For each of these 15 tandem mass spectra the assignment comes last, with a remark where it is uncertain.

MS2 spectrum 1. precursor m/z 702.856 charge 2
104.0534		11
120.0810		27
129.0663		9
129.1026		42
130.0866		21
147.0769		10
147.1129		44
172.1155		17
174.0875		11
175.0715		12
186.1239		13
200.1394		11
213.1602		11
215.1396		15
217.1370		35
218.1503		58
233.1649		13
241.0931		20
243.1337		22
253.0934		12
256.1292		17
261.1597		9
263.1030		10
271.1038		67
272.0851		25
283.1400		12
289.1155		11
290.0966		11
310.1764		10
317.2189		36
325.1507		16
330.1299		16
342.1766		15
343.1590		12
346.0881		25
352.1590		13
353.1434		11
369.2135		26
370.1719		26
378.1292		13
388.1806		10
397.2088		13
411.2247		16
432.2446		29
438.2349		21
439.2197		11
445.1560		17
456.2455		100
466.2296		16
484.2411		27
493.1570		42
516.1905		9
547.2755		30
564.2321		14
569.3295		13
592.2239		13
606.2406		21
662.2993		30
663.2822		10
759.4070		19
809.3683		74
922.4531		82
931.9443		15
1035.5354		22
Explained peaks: none made
Best match: unknown

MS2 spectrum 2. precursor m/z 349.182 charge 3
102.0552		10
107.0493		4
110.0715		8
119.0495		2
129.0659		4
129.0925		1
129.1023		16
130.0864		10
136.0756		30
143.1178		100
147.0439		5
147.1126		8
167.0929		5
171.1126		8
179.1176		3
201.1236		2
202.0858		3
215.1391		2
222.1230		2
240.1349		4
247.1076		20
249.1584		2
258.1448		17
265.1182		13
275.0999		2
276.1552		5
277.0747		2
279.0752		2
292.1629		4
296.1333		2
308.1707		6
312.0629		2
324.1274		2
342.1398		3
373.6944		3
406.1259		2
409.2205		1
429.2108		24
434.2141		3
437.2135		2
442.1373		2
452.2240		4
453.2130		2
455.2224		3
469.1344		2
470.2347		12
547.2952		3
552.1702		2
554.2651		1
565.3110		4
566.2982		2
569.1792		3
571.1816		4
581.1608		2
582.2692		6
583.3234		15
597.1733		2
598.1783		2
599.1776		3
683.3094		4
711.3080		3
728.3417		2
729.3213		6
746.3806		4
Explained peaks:
m/z 102.0552: immonium E
m/z 110.0715: immonium H
m/z 129.1023: y1-H2O
m/z 130.0864: y1-NH3
m/z 136.0756: immonium Y
m/z 143.1178: a2
m/z 147.1126: y1
m/z 171.1126: b2
m/z 258.1448: y2-H2O
m/z 276.1552: y2
m/z 292.1629: y4^2
m/z 296.1333: int(H[Carbamidomethyl]E-CO)
m/z 308.1707: int(LH[Carbamidomethyl])
m/z 324.1274: int(H[Carbamidomethyl]E)
m/z 373.6944: y5^2
m/z 429.2108: y6-H2O^2
m/z 437.2135: int(LH[Carbamidomethyl]E)
m/z 452.2240: y3-H2O
m/z 453.2130: y3-NH3
m/z 470.2347: y3
m/z 565.3110: y4-H2O
m/z 566.2982: y4-NH3
m/z 583.3234: y4
m/z 746.3806: y5
Best match: GLEYLH[Carbamidomethyl]EK (moderate, 75%)

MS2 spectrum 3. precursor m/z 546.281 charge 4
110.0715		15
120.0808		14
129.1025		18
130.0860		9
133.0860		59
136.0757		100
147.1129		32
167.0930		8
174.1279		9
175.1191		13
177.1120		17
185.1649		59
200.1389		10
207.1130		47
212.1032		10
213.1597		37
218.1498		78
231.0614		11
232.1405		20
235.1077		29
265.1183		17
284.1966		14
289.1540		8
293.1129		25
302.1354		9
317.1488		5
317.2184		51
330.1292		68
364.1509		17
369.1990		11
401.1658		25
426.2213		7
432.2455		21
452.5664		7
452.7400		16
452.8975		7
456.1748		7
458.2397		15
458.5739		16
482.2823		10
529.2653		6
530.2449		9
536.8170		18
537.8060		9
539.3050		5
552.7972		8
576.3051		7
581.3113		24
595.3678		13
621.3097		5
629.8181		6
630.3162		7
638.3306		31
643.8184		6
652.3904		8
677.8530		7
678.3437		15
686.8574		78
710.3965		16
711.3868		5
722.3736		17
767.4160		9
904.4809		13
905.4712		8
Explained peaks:
m/z 110.0715: immonium H
m/z 136.0757: immonium Y
m/z 175.1191: y1
m/z 185.1649: a2
m/z 207.1130: int(AY-CO)
m/z 212.1032: int(PN)
m/z 213.1597: b2
m/z 232.1405: y2
m/z 235.1077: int(AY)
m/z 265.1183: int(YE-CO)
m/z 284.1966: b3
m/z 293.1129: int(YE)
m/z 364.1509: int(AYE)
m/z 369.1990: y3
m/z 452.7400: y7^2
m/z 456.1748: int(YEY)
m/z 458.2397: y12^3
m/z 458.5739: y12^3 13C
m/z 482.2823: y4
m/z 552.7972: y9^2
m/z 576.3051: b5
m/z 581.3113: y10^2
m/z 595.3678: y5
m/z 629.8181: y11-NH3^2
m/z 630.3162: y11-NH3^2 13C
m/z 638.3306: y11^2
m/z 677.8530: y12-H2O^2
m/z 678.3437: y12-NH3^2
m/z 686.8574: y12^2
m/z 710.3965: y6
m/z 722.3736: y13^2
m/z 904.4809: y7
Best match: VLAYEYAPNGSLH[Carbamidomethyl]DILHGR (low, 50%) or VLAYEYAPNGSLHDILH[Carbamidomethyl]GR (very low, 20%)
The doubt is over which residue is modified.

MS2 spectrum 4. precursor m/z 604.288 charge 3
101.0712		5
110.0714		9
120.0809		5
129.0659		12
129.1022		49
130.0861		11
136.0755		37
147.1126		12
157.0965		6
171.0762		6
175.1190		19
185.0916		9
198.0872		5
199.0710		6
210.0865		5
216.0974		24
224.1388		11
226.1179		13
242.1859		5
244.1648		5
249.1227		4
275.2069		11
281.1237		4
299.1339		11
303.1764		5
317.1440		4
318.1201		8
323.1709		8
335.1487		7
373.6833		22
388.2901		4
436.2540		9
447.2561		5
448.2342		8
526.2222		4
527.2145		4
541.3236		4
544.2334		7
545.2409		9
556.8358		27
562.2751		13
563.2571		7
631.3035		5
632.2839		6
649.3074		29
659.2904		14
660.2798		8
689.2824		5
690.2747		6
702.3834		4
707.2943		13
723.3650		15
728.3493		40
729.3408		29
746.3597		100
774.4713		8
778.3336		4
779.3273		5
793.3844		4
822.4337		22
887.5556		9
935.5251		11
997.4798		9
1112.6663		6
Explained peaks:
m/z 136.0755: immonium Y
m/z 157.0965: int(T[Dehydrated]T-CO)
m/z 175.1190: y1
m/z 185.0916: int(T[Dehydrated]T)
m/z 198.0872: b2-H2O
m/z 199.0710: b2-NH3
m/z 216.0974: b2
m/z 281.1237: b3-H2O
m/z 299.1339: b3
m/z 318.1201: y2-NH3
m/z 335.1487: y2
m/z 373.6833: y6^2
m/z 448.2342: y3
m/z 526.2222: b6-H2O
m/z 544.2334: b6
m/z 562.2751: y4
m/z 632.2839: y5-NH3
m/z 649.3074: y5
m/z 689.2824: b7-H2O
m/z 690.2747: b7-NH3
m/z 707.2943: b7
m/z 728.3493: y6-H2O
m/z 746.3597: y6
m/z 778.3336: b8
Best match: TNT[Dehydrated]TGSYASSLPSNLC[Carbamidomethyl]R (very low, 35%) or TNTT[Dehydrated]GSYASSLPSNLC[Carbamidomethyl]R (very low, 30%) or TNTTGS[Dehydrated]YASSLPSNLC[Carbamidomethyl]R (very low, 20%)
The doubt is over which residue is modified.

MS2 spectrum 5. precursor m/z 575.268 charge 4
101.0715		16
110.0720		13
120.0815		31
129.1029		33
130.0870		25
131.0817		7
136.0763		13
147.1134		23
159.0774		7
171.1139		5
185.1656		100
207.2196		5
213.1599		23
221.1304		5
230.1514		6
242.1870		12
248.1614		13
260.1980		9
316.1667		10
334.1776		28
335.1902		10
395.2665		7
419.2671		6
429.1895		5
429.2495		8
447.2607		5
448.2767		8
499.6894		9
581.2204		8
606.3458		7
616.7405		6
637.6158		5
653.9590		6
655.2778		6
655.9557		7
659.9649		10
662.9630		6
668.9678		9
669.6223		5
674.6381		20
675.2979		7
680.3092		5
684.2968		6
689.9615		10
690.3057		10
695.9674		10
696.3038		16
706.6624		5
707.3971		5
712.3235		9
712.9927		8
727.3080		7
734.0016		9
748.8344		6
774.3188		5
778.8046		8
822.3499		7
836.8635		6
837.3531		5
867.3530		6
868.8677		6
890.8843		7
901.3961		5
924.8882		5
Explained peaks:
m/z 110.0720: immonium H
m/z 120.0815: immonium F
m/z 129.1029: y1-H2O
m/z 130.0870: y1-NH3
m/z 131.0817: int(GT-CO)
m/z 136.0763: immonium Y
m/z 147.1134: y1
m/z 159.0774: int(GT)
m/z 171.1139: int(LG)
m/z 185.1656: a2
m/z 213.1599: b2
m/z 230.1514: y2-H2O
m/z 242.1870: a3
m/z 248.1614: y2
m/z 335.1902: y3
m/z 429.1895: int(GYHA)
m/z 448.2767: y4
m/z 606.3458: y6
m/z 680.3092: y13-CH4SO^2
m/z 695.9674: y19^3
m/z 696.3038: y19^3 13C
m/z 707.3971: y7
m/z 712.3235: y13^2
m/z 890.8843: y16^2
Best match: VLGTFGYHAPEYAM[Oxidation]TGTLSTK with a potassium ion in place of a proton (+37.956 Da) (unlocalised) (low, 40%)

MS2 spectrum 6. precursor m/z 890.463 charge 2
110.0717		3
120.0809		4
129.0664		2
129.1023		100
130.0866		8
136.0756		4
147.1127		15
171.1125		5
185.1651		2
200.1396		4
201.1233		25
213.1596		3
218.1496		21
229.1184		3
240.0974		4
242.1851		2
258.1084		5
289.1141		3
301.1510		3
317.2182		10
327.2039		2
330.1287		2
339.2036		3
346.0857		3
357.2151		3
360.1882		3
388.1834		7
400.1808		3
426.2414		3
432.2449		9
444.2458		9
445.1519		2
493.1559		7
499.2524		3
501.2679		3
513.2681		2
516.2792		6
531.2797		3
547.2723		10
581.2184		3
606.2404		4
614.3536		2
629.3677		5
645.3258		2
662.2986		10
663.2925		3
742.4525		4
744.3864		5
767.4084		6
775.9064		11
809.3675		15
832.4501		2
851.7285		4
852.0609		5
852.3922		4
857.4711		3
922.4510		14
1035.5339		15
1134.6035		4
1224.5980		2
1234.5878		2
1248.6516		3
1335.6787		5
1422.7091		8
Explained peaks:
m/z 120.0809: immonium F
m/z 129.1023: y1-H2O
m/z 130.0866: y1-NH3
m/z 147.1127: y1
m/z 171.1125: int(VA)
m/z 185.1651: int(VL-CO)
m/z 200.1396: y2-H2O
m/z 201.1233: a2
m/z 213.1596: int(VL)
m/z 218.1496: y2
m/z 229.1184: b2
m/z 242.1851: int(IK)
m/z 289.1141: int(SSN)
m/z 301.1510: int(SNV)
m/z 317.2182: y3
m/z 327.2039: int(NVL)
m/z 330.1287: int(DDV)
m/z 339.2036: b3-H2O
m/z 346.0857: int(DDD)
m/z 357.2151: b3
m/z 388.1834: int(SSNV)
m/z 432.2449: y4
m/z 444.2458: b4
m/z 493.1559: int(FDDD)
m/z 513.2681: b5-H2O
m/z 531.2797: b5
m/z 547.2723: y5
m/z 645.3258: b6
m/z 662.2986: y6
m/z 744.3864: b7
m/z 775.9064: y14^2
m/z 809.3675: y7
m/z 832.4501: y15^2
m/z 857.4711: b8
m/z 922.4510: y8
m/z 1035.5339: y9
m/z 1134.6035: y10
m/z 1248.6516: y11
m/z 1335.6787: y12
m/z 1422.7091: y13
Best match: DIKSSNVLLFDDDVAK isolated at M+1 (very high, 99%)
Theoretical neutral mass: 1777.9098 Da; Bonds covered: 15 of 15; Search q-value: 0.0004

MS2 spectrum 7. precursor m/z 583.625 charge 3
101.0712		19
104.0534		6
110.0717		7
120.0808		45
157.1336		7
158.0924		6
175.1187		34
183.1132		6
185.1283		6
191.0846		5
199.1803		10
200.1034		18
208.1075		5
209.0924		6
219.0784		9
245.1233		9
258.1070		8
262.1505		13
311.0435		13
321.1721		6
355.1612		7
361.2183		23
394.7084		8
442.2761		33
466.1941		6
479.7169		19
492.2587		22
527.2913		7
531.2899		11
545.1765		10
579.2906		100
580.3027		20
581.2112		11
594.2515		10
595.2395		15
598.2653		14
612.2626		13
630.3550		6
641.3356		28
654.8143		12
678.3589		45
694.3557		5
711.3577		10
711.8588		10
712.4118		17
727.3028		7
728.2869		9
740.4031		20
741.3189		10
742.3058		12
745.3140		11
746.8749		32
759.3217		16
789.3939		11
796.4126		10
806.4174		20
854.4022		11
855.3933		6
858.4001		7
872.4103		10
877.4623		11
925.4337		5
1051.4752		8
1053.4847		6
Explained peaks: none made
Best match: unassigned

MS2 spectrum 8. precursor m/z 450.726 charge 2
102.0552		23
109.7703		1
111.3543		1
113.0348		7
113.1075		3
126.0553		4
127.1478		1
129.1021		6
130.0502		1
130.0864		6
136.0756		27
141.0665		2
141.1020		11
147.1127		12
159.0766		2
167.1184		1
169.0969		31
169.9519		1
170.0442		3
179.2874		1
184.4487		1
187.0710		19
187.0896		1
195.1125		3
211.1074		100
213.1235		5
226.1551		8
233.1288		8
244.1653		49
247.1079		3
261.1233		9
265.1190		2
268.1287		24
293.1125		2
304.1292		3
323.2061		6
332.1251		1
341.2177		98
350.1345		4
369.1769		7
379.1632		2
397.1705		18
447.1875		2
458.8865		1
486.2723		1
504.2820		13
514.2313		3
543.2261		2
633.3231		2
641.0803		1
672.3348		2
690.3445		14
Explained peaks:
m/z 102.0552: immonium E
m/z 129.1021: y1-H2O
m/z 130.0864: y1-NH3
m/z 136.0756: immonium Y
m/z 147.1127: y1
m/z 159.0766: int(GE-CO)
m/z 167.1184: int(PP-CO)
m/z 187.0710: int(GE)
m/z 195.1125: int(PP)
m/z 211.1074: b2
m/z 226.1551: y2-H2O
m/z 233.1288: int(YP-CO)
m/z 244.1653: y2
m/z 261.1233: int(YP)
m/z 265.1190: int(EY-CO)
m/z 268.1287: b3
m/z 293.1125: int(EY)
m/z 323.2061: y3-H2O
m/z 332.1251: int(GEY-H2O)
m/z 341.2177: y3
m/z 350.1345: int(GEY)
m/z 369.1769: a4
m/z 379.1632: b4-H2O
m/z 397.1705: b4
m/z 447.1875: int(GEYP)
m/z 486.2723: y4-H2O
m/z 504.2820: y4
m/z 633.3231: y5
m/z 672.3348: y6-H2O
m/z 690.3445: y6
Best match: LN[Ammonia-loss]GEYPPK (moderate, 75%)

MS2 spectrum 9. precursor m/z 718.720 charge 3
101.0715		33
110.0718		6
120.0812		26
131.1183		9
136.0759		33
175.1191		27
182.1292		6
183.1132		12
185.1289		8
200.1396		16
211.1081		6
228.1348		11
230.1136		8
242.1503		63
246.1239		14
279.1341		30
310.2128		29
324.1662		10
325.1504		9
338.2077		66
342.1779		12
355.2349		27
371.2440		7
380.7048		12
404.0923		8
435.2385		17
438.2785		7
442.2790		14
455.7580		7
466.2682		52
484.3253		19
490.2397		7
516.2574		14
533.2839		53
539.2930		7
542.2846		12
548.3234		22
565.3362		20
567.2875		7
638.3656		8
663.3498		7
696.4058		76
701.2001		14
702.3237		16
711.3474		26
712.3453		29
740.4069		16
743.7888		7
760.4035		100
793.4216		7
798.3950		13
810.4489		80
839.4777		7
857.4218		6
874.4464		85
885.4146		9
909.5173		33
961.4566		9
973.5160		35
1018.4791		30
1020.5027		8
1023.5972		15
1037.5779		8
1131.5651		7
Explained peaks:
m/z 101.0715: immonium Q
m/z 136.0759: immonium Y
m/z 175.1191: y1
m/z 442.2790: y4
m/z 455.7580: b8^2
m/z 539.2930: y5
m/z 638.3656: y6
m/z 740.4069: b6
m/z 798.3950: y7
m/z 839.4777: b7
m/z 961.4566: y8
m/z 1018.4791: y9
m/z 1023.5972: b9
m/z 1131.5651: y10
Best match: LRQENVVALLGYC[Carbamidomethyl]VD[Dehydrated]GPLR (low, 40%)

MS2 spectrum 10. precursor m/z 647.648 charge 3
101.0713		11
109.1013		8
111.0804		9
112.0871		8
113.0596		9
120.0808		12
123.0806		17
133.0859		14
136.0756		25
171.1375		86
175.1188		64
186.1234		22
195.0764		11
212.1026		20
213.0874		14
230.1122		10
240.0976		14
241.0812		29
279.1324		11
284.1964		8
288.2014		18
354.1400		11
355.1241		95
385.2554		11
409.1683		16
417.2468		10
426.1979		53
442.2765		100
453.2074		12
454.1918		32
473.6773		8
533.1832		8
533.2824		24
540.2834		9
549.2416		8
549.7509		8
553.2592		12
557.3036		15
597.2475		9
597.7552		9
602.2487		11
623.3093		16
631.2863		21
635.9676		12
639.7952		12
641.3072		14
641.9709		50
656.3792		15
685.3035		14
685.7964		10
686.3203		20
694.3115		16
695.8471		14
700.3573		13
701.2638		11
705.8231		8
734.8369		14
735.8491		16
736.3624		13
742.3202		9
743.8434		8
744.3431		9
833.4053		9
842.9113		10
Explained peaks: none made
Best match: unassigned

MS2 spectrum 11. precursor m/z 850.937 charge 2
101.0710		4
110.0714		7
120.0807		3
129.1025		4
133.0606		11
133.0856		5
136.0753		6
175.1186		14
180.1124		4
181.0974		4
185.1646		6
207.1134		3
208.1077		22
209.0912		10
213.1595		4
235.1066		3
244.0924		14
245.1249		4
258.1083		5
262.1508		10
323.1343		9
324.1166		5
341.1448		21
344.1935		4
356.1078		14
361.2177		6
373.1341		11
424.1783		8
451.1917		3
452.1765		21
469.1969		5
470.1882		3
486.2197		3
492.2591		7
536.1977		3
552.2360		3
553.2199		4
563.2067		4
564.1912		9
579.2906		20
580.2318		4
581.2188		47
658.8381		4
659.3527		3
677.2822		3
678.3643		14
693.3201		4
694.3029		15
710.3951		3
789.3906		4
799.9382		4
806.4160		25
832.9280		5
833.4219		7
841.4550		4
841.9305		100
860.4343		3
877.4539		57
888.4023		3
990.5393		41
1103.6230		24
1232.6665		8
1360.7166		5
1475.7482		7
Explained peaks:
m/z 101.0710: a1
m/z 175.1186: y1
m/z 208.1077: b2-H2O
m/z 209.0912: b2-NH3
m/z 244.0924: int(DQ)
m/z 245.1249: y2-NH3
m/z 258.1083: int(QE)
m/z 262.1508: y2
m/z 323.1343: b3-H2O
m/z 324.1166: b3-NH3
m/z 341.1448: b3
m/z 344.1935: y3-NH3
m/z 361.2177: y3
m/z 373.1341: int(DQE)
m/z 451.1917: b4-H2O
m/z 452.1765: b4-NH3
m/z 470.1882: int(PDQE)
m/z 486.2197: int(DQEL)
m/z 492.2591: y4
m/z 579.2906: y5
m/z 580.2318: b5-H2O
m/z 581.2188: b5-NH3
m/z 678.3643: y6
m/z 693.3201: b6-H2O
m/z 694.3029: b6-NH3
m/z 789.3906: y7-NH3
m/z 806.4160: y7
m/z 841.9305: prec-H2O^2
m/z 860.4343: y8-NH3
m/z 877.4539: y8
m/z 990.5393: y9
m/z 1103.6230: y10
m/z 1232.6665: y11
m/z 1360.7166: y12
m/z 1475.7482: y13
Best match: QPDQELLAQVSMVSR (moderate, 75%)

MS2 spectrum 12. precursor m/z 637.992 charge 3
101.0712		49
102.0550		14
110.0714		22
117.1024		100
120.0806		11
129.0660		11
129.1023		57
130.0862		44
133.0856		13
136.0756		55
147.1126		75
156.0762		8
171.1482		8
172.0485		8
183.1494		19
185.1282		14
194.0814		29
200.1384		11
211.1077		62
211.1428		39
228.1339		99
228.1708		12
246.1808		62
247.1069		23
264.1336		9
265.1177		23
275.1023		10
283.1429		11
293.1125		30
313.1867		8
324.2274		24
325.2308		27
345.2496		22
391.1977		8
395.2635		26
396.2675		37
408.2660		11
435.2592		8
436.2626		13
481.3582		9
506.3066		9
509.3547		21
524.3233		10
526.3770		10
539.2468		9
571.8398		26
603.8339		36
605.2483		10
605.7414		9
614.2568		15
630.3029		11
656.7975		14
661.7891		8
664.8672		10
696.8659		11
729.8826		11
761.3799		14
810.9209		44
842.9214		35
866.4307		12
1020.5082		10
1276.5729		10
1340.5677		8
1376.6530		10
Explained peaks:
m/z 101.0712: immonium Q
m/z 102.0550: immonium E
m/z 120.0806: immonium F
m/z 129.1023: y1-H2O
m/z 130.0862: y1-NH3
m/z 136.0756: immonium Y
m/z 147.1126: y1
m/z 200.1384: a2
m/z 211.1077: b2-NH3
m/z 228.1339: b2
m/z 228.1708: y2-H2O
m/z 246.1808: y2
m/z 345.2496: y3
m/z 391.1977: b3
m/z 571.8398: y10-CH4SO^2
m/z 603.8339: y10^2
m/z 664.8672: y12-CH4SO^2
m/z 696.8659: y12^2
m/z 810.9209: y14-CH4SO^2
m/z 842.9214: y14^2
Best match: VQYEADFRPNM[Oxidation]SIVVK (high, 90%)
Theoretical neutral mass: 1910.9560 Da; Bonds covered: 7 of 15; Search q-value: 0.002; Termini: one end was not made by the enzyme

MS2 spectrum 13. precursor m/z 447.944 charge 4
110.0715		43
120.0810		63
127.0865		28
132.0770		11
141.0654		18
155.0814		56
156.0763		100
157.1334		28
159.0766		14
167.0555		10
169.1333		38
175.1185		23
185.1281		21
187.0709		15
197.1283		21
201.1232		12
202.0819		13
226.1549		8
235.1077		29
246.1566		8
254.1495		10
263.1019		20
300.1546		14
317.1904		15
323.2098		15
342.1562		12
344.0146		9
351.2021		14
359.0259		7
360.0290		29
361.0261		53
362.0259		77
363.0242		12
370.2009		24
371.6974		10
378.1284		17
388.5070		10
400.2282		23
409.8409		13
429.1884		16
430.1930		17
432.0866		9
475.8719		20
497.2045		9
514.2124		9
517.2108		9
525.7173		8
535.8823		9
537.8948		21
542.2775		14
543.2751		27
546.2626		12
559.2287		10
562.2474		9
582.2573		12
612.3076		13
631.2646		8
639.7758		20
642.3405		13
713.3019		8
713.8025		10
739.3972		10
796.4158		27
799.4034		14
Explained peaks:
m/z 120.0810: immonium F
m/z 157.1334: a2
m/z 175.1185: y1
m/z 185.1281: b2
m/z 246.1566: y2
m/z 300.1546: b3
m/z 317.1904: y3
m/z 400.2282: y4-CH4SO
m/z 514.2124: y9^2
m/z 562.2474: b5
Best match: IADFDLSNQAPDM[Oxidation]AAR with a potassium ion in place of a proton (+37.956 Da) (unlocalised) (low, 40%)

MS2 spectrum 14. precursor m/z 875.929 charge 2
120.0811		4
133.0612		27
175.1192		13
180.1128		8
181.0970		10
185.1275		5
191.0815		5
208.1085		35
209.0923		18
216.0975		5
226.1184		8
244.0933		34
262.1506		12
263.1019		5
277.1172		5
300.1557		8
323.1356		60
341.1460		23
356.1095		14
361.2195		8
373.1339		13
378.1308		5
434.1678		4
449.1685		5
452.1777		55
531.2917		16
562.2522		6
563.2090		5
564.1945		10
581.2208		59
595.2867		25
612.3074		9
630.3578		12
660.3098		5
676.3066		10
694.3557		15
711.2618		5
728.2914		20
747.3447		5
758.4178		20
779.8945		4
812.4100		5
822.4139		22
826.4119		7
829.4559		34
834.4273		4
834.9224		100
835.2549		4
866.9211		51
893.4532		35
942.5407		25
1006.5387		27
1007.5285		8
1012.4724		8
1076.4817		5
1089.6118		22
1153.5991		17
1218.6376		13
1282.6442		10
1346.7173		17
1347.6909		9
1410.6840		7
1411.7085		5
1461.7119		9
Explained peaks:
m/z 120.0811: immonium F
m/z 175.1192: y1
m/z 185.1275: int(LA)
m/z 208.1085: b2-H2O
m/z 209.0923: b2-NH3
m/z 216.0975: int(DQ-CO)
m/z 226.1184: b2
m/z 244.0933: int(DQ)
m/z 262.1506: y2
m/z 277.1172: int(EF)
m/z 323.1356: b3-H2O
m/z 341.1460: b3
m/z 361.2195: y3
m/z 373.1339: int(DQE)
m/z 452.1777: b4-NH3
m/z 531.2917: y5-CH4SO
m/z 581.2208: b5-NH3
m/z 595.2867: y5
m/z 630.3578: y6-CH4SO
m/z 694.3557: y6
m/z 728.2914: b6-NH3
m/z 758.4178: y7-CH4SO
m/z 822.4139: y7
m/z 829.4559: y8-CH4SO
m/z 866.9211: prec-H2O^2
m/z 893.4532: y8
m/z 942.5407: y9-CH4SO
m/z 1006.5387: y9
m/z 1089.6118: y10-CH4SO
m/z 1153.5991: y10
m/z 1282.6442: y11
Best match: QPDQEFLAQVSM[Oxidation]VSR (moderate, 75%) or QPNEEFLAQVSM[Oxidation]VSR (very low, 10%)
More than one peptide fits the precursor and some of the fragments.

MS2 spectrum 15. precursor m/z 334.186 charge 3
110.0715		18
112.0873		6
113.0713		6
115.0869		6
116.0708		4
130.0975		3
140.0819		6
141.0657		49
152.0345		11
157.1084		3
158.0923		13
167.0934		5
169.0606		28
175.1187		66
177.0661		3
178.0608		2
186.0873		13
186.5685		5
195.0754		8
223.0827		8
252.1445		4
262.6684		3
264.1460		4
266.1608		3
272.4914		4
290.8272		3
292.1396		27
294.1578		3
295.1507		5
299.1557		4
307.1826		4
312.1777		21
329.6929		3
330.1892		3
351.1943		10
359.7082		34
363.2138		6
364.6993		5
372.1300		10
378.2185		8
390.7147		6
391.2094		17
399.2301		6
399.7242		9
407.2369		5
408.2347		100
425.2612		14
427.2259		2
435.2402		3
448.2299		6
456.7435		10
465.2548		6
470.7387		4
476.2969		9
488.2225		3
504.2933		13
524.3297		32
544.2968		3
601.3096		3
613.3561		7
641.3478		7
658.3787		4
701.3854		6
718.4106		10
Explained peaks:
m/z 110.0715: immonium H
m/z 112.0873: immonium R-NH3
m/z 157.1084: y1-H2O
m/z 158.0923: a2
m/z 169.0606: b2-NH3
m/z 175.1187: y1
m/z 186.0873: b2
m/z 262.6684: y4^2
m/z 264.1460: int(PH[Carbamidomethyl]-CO)
m/z 266.1608: int(H[Carbamidomethyl]V-CO)
m/z 272.4914: y6^3
m/z 292.1396: int(PH[Carbamidomethyl])
m/z 294.1578: int(H[Carbamidomethyl]V)
m/z 295.1507: y2-NH3
m/z 312.1777: y2
m/z 351.1943: y5-NH3^2
m/z 359.7082: y5^2
m/z 391.2094: int(PH[Carbamidomethyl]V)
m/z 399.7242: y6-NH3^2
m/z 407.2369: int(H[Carbamidomethyl]VI)
m/z 408.2347: y6^2
m/z 425.2612: y3
m/z 456.7435: y7-NH3^2
m/z 465.2548: y7^2
m/z 504.2933: int(PH[Carbamidomethyl]VI)
m/z 524.3297: y4
m/z 544.2968: int(H[Carbamidomethyl]VIH)
m/z 641.3478: int(PH[Carbamidomethyl]VIH)
m/z 701.3854: y5-NH3
m/z 718.4106: y5
Best match: ANPH[Carbamidomethyl]VIHR (high, 90%)
Theoretical neutral mass: 999.5362 Da; Bonds covered: 7 of 7; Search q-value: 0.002

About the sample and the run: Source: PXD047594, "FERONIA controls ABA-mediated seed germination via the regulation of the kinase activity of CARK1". Sample: Arabidopsis thaliana. The sample: material: immunoprecipitated protein; extract: immunoprecipitation, tryptic digest. Enzyme: trypsin. Acquired on Q Exactive HF with HCD.